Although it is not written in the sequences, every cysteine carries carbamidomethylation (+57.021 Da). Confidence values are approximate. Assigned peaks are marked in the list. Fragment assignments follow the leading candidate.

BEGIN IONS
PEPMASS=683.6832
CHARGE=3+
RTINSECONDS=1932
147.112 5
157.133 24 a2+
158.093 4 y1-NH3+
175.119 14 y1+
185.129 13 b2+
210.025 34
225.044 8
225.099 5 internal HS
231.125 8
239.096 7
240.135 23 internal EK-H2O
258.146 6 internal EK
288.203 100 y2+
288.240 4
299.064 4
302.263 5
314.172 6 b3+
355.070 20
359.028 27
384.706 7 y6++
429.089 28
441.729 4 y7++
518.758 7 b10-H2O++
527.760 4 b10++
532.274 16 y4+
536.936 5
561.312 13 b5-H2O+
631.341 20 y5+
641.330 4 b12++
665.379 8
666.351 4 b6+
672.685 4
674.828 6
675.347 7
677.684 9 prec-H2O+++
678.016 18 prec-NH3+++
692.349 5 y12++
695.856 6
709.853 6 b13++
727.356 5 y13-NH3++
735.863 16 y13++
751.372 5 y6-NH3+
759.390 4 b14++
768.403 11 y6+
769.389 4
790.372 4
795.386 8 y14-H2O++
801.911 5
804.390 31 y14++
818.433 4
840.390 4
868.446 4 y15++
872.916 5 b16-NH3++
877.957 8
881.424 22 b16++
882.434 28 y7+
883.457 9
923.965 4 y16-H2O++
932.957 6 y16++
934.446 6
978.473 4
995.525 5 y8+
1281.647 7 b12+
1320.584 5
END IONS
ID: AIEKHSGTETLNHVEDLR
Certainty: very high
Chemical formula: C86H141N27O31
Precursor mass error: -0.4 ppm
Bond coverage: 12 of 17
Protein match: phosphoenolpyruvate carboxylase (PPC, D8LTN1)
Observed mass: 2048.028 Da

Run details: This one is from Ectocarpus siliculosus. Sample details: strain: Ec32; material: histones from isolated nuclei; extract: acid-extracted histones, SDS-PAGE gel band, protease digest. Protease: trypsin. Tandem mass spectra were obtained on Q Exactive HF-X by means of HCD fragmentation.